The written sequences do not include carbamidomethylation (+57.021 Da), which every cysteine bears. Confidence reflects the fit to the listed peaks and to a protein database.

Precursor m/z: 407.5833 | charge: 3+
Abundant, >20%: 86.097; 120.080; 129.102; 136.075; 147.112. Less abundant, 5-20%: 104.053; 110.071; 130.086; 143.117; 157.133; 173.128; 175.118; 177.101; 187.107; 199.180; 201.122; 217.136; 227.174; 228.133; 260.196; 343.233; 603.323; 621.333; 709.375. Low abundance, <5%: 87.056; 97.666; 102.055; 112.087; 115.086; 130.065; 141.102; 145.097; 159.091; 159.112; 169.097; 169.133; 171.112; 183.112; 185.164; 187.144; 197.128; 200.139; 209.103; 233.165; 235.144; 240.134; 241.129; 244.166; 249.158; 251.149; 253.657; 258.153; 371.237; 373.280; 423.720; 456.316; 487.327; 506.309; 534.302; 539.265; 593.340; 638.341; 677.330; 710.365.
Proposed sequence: TRLYSLNILK 0.99
Calculated mass: 1219.7289 Da
Error: -0.6 ppm
Matched intensity: 61%
Backbone bonds with an ion: 8 of 9
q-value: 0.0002
Observed mass: 1219.728 Da
Residues whose order the peaks leave open: T1-R2
Peaks accounted for: imm. L/I 86.097, imm. N 87.056, imm. R-NH3 112.087, y1-H2O 129.102, y1-NH3 130.086, imm. Y 136.075, y1 147.112, SL-CO internal 173.128, SL-H2O internal 183.112, y3++ 187.144, IL-CO internal 199.180, LN-CO internal 200.139, SL internal 201.122, IL internal 227.174, LN internal 228.133, b2-NH3 241.129, y4++ 244.166, b2 258.153, y2 260.196, b3 371.237, y3 373.280, y4 487.327, a4 506.309, b4 534.302, a5 593.340, b5-H2O 603.323, b5 621.333

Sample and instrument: Proteins were proteolysed with trypsin. Instrument: Q Exactive Plus (fragmentation by HCD).